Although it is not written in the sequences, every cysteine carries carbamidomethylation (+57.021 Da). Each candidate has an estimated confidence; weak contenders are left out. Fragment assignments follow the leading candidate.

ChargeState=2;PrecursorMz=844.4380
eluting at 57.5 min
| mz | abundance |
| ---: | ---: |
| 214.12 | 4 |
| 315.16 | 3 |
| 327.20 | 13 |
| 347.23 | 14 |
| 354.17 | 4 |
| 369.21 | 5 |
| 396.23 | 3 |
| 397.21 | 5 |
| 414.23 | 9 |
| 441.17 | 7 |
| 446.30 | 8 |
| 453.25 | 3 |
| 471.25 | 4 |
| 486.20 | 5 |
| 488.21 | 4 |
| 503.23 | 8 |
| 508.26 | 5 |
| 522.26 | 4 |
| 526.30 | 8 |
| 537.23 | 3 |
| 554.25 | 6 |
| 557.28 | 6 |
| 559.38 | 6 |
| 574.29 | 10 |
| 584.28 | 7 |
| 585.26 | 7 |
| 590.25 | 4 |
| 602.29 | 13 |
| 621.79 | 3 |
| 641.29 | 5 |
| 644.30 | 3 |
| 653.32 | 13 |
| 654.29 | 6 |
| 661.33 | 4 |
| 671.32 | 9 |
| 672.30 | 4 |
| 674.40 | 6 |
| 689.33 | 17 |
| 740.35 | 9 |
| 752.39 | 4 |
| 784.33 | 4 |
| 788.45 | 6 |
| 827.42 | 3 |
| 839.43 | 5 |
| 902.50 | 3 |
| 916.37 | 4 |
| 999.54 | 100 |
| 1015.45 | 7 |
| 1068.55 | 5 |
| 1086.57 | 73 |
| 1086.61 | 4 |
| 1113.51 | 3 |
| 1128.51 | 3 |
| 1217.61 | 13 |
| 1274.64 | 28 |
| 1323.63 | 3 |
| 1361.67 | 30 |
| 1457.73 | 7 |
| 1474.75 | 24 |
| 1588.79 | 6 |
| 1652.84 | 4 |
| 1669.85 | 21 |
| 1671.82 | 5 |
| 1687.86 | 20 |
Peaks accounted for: {"214.12": "b2", "315.16": "int NLS", "327.20": "b3", "347.23": "y3", "396.23": "b4-18", "397.21": "b4-17", "414.23": "b4", "441.17": "int PNND", "446.30": "y4", "453.25": "b5-18", "471.25": "b5", "554.25": "int PNNDL", "559.38": "y5", "585.26": "b6-17", "602.29": "b6", "653.32": "int PNNDLV", "661.33": "a7", "671.32": "b7-18", "672.30": "b7-17", "674.40": "y6", "689.33": "b7", "788.45": "y7", "902.50": "y8", "999.54": "y9", "1086.57": "y10", "1217.61": "y11", "1274.64": "y12", "1323.63": "b13-18", "1361.67": "y13", "1457.73": "y14-17", "1474.75": "y14", "1588.79": "y15", "1687.86": "parent"}
Likeliest peptide: VNLSGMSPNNDLVVTK
Estimated probability: 99%
Modified residues: none; Chemical formula: C71H122N20O25S; Calculated monoisotopic mass: 1686.8611 Da; Precursor mass error: +0.2 ppm; Explained intensity: 73%; Backbone bonds with an ion: 13 of 15; Order not fixed by the main ion series: V14-K16

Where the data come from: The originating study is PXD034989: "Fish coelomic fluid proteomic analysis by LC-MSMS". Proteins were subjected to digestion with trypsin. Instrument | timsTOF Pro.